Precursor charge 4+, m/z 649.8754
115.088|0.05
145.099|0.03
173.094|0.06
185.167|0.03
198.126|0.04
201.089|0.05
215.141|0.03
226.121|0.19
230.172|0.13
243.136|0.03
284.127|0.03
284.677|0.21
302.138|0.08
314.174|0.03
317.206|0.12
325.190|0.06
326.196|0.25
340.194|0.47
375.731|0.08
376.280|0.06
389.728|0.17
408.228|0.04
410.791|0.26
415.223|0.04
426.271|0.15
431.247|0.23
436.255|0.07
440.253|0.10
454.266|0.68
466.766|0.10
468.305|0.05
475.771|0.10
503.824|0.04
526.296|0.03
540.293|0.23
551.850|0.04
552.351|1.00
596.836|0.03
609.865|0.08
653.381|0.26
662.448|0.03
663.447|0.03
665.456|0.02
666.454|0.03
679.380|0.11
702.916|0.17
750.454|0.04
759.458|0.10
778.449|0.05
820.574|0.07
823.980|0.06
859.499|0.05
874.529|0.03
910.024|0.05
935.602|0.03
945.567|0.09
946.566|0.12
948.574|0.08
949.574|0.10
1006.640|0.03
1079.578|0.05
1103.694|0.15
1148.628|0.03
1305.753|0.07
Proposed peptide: [+229.1629]-SHPQVTAELVSDPADSK[+229.1629]K[+229.1629] - 99%
Molecular formula: C105[13C]12H193N26[15N]3O36
Monoisotopic mass: 2595.4477 Da
Precursor mass error: +9.6 ppm
Matched intensity: 82%
Bond coverage: 15 of 17
Source protein: Putative cell wall binding repeat 2-containing protein (Dhaf_4483, B8FWI6)
Specificity: one end was not made by the enzyme
Marked peaks:
115.088|0.05 <none>
145.099|0.03 <int TA-CO>
173.094|0.06 <int TA>
185.167|0.03 <none>
198.126|0.04 <int PQ-CO>
201.089|0.05 <int AE>
215.141|0.03 <int EL-CO>
226.121|0.19 <int PQ>
230.172|0.13 <whole tag>
243.136|0.03 <int EL>
284.127|0.03 <int DPA>
284.677|0.21 <none>
302.138|0.08 <int TAE>
314.174|0.03 <int AEL>
317.206|0.12 <b1>
325.190|0.06 <int PQV>
326.196|0.25 <none>
340.194|0.47 <b4^2>
375.731|0.08 <none>
376.280|0.06 <y1>
389.728|0.17 <b5^2>
408.228|0.04 <none>
410.791|0.26 <y3^2>
415.223|0.04 <int TAEL>
426.271|0.15 <a2>
431.247|0.23 <b6-H2O^2>
436.255|0.07 <b2-H2O>
440.253|0.10 <b6^2>
454.266|0.68 <b2>
466.766|0.10 <b7-H2O^2>
468.305|0.05 <y4^2>
475.771|0.10 <b7^2>
503.824|0.04 <y5^2>
526.296|0.03 <none>
540.293|0.23 <b8^2>
551.850|0.04 <none>
552.351|1.00 <y6^2>
596.836|0.03 <b9^2>
609.865|0.08 <y7^2>
653.381|0.26 <y8^2>
662.448|0.03 <none>
663.447|0.03 <none>
665.456|0.02 <none>
666.454|0.03 <none>
679.380|0.11 <b4>
702.916|0.17 <y9^2>
750.454|0.04 <y10-H2O^2>
759.458|0.10 <y10^2>
778.449|0.05 <b5>
820.574|0.07 <y3>
823.980|0.06 <y11^2>
859.499|0.05 <y12^2>
874.529|0.03 <none>
910.024|0.05 <y13^2>
935.602|0.03 <y4>
945.567|0.09 <none>
946.566|0.12 <none>
948.574|0.08 <none>
949.574|0.10 <none>
1006.640|0.03 <y5>
1079.578|0.05 <b8>
1103.694|0.15 <y6>
1148.628|0.03 <none>
1305.753|0.07 <y8>

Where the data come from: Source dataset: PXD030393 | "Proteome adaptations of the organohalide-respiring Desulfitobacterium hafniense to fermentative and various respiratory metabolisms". Sample: Desulfitobacterium hafniense DCB-2. Sample details: strain: DCB-2; material: cells; extract: OFF-Gel peptide fraction; fraction: 05. The protein sample was treated with trypsin for digestion. The instrument was Orbitrap Fusion Lumos, and the fragmentation method was HCD.